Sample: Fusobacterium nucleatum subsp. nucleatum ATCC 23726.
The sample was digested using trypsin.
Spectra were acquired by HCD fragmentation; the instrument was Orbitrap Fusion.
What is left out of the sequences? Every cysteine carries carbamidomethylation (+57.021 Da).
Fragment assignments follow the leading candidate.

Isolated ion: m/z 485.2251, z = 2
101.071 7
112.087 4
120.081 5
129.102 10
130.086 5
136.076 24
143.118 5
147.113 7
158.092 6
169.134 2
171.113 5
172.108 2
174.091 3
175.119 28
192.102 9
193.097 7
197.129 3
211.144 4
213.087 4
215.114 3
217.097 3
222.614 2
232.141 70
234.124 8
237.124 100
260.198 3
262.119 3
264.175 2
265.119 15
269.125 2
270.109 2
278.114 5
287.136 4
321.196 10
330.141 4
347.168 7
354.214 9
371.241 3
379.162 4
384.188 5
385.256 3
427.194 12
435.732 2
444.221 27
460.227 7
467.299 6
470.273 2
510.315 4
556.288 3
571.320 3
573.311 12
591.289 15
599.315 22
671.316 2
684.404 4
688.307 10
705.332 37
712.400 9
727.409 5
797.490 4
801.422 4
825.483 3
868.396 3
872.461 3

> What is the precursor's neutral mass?
The m/z less the proton mass (1.00728), all multiplied by 2, is 968.436 Da.

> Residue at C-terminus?
R, arginine.

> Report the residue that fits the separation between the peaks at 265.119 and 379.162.
A difference of 114.043 is observed; it matches asparagine (N), residue mass 114.043.

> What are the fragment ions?
175.119  y1
232.141  y2
347.168  y3
444.221  y4
222.614  y4 2+
591.289  y5
705.332  y6
868.396  y7
265.119  b2
379.162  b3
158.092  y1-NH3
215.114  y2-NH3
330.141  y3-NH3
427.194  y4-NH3
688.307  y6-NH3
237.124  a2
213.087  PD internal
234.124  NF-CO internal
262.119  NF internal
270.109  PDG internal
278.114  YN internal
112.087  imm. R-NH3
120.081  imm. F
136.076  imm. Y

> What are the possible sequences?
TYNFPDGR (prob. 0.99)

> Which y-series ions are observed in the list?
y1, y2, y3, y4, y5, y6 and y7.

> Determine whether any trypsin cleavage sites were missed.
No.